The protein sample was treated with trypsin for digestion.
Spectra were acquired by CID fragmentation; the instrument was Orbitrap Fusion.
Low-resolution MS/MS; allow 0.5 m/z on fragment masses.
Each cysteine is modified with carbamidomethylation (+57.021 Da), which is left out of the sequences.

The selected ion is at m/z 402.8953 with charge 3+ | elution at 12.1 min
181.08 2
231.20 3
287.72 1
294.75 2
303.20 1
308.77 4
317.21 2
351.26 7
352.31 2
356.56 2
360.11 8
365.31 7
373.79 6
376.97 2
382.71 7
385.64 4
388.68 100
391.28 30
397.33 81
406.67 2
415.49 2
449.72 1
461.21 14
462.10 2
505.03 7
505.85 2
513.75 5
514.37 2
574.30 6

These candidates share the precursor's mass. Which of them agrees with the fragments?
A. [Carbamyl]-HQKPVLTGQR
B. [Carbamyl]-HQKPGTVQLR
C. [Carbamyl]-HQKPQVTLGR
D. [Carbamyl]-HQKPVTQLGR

[Carbamyl]-HQKPVLTGQR (A). b and y ions with a match: 13 for A, 6 for B, 5 for C and 8 for D.

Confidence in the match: fairly high, 85%
Ion assignments: 181.08 b_1; 231.20 y_4(2+); 317.21 b_5(2+); 360.11 y_3; 373.79 b_6(2+); 385.64 y_7(2+); 461.21 y_4; 462.10 y_4 M+1; 513.75 y_9(2+); 574.30 y_5